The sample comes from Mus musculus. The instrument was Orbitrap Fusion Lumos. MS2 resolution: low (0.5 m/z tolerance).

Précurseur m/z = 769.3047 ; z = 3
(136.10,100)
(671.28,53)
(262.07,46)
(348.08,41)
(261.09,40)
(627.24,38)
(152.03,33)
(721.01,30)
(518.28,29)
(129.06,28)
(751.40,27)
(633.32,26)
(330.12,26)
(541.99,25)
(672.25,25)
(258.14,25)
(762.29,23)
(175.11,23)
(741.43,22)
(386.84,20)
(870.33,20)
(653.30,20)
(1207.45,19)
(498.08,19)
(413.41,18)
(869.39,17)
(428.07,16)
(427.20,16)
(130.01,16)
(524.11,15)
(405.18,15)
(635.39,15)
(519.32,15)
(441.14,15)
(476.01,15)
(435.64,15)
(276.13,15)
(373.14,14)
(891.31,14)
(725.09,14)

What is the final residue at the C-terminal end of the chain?
Lysine, i.e. K.

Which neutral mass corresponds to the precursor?
The calculation (m/z − 1.00728) × 3 returns 2304.892 Da.

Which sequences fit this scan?
KKEGS[+79.9663]NDEMSDNEEDLEEK
Posterior probability: 98%
Other possibilities: -

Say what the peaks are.
y2 (276.13) | y3 (405.18) | y4 (518.28) | y5 (633.32) | y6 (762.29) | y7 (891.31) | y10 (1207.45) | y2-H2O (258.14) | b7-H3PO4 (741.43) | b8-H3PO4 (870.33) | b8-H3PO4^2 (435.64) | y1-H2O or b2^2 (129.06)

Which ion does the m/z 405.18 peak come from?
What appears at m/z 405.18 is y3, namely the last 3 residues (EEK), charge 1+.